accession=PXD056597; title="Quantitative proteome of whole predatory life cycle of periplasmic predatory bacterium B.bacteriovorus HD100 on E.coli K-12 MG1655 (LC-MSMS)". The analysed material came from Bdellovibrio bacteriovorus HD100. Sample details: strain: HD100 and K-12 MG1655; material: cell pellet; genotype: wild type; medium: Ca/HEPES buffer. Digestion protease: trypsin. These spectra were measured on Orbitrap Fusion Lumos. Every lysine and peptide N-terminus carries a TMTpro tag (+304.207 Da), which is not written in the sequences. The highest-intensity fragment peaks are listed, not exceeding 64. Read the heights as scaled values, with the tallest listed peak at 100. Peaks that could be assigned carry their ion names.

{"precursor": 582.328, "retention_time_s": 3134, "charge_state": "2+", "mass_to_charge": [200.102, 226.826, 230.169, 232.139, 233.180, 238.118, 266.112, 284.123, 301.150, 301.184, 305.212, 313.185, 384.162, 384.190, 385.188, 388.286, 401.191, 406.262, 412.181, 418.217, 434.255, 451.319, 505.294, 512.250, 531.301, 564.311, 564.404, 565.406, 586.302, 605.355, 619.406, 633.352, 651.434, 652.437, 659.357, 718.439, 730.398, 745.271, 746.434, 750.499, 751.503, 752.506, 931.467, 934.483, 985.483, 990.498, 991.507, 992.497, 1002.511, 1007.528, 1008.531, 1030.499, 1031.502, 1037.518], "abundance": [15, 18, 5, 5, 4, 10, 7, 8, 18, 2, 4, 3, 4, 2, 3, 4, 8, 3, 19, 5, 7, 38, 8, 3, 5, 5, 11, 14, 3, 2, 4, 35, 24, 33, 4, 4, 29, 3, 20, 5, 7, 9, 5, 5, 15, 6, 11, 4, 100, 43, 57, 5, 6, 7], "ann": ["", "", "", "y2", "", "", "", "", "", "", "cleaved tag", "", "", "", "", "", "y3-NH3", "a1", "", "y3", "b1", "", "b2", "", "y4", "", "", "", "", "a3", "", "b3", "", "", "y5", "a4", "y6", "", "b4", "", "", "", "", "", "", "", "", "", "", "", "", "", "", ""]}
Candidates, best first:
1) EAQIWGR (0.98)
Formula: C46[13C]7H83N13[15N]2O14; Explained intensity: 20%; Cleavages seen: 5 of 6; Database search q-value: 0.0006; From protein: PilZ domain-containing protein (Bd1996, Q6MLL2); Neutral mass: 1162.641 Da